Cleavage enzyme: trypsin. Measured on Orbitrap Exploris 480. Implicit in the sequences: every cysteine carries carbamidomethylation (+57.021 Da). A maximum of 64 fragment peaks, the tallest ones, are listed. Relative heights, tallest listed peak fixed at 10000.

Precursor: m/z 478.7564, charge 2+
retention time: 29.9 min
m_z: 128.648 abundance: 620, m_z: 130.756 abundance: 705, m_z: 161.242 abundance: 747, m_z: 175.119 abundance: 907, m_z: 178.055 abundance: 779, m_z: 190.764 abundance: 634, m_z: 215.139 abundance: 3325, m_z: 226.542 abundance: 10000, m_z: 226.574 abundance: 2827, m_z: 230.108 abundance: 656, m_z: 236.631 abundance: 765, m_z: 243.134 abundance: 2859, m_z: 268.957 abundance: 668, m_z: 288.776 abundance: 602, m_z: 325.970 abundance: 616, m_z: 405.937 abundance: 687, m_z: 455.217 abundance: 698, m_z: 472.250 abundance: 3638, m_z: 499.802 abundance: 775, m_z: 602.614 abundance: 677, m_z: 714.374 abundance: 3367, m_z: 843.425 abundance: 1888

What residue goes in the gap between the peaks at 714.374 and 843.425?
Peak-to-peak difference 129.051; matches glutamate (E), residue mass 129.043.

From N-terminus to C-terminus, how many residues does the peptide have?
A total of 8 residues.

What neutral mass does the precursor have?
The value is 955.498 Da, the product of (m/z − 1.00728) and 2.

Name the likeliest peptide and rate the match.
IEIEPAQ[Deamidated]R (very likely, 95%)

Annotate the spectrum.
175.119 y1
472.250 y4
236.631 y4^2
714.374 y6
843.425 y7
243.134 b2
455.217 y4-NH3
215.139 a2

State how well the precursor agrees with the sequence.
The calculated value is m/z 478.7560, and the resulting error is +0.8 ppm.